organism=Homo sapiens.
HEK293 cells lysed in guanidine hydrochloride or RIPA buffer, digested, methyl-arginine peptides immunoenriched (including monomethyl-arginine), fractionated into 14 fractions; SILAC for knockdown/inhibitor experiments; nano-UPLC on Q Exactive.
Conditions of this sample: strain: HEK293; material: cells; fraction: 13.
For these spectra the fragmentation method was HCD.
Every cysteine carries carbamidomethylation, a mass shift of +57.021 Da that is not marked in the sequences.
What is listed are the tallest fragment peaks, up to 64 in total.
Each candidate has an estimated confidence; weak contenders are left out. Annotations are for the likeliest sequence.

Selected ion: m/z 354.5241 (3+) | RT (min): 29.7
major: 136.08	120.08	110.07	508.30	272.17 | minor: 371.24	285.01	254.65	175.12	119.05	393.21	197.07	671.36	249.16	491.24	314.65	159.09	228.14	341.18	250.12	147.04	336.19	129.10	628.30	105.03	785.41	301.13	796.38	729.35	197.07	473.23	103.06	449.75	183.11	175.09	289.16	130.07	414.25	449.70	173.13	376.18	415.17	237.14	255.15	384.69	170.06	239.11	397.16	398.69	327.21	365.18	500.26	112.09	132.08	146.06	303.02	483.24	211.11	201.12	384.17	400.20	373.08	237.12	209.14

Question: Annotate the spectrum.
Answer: immonium Y 136.08, immonium H 110.07, y4 508.30, y2 272.17, y3 371.24, y4²⁺ 254.65, y1 175.12, y6²⁺ 393.21, y5 671.36, a2 249.16, int. LN 228.14, y5²⁺ 336.19, y6 785.41, int. YH 301.13, y7²⁺ 449.75, int. NYH 415.17, int. HV 237.14, y2-NH3 255.15, y6-NH3²⁺ 384.69, immonium R-NH3 112.09, int. YHV 400.20, int. HV-CO 209.14

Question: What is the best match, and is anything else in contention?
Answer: YLNYHVPR, probability 99%

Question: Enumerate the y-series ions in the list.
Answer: y1, y2, y3, y4, y5, y6 and y7.

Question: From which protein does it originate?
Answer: Glutamine--fructose-6-phosphate aminotransferase [isomerizing] 1 (GFPT1, Q06210), residues 7 to 14.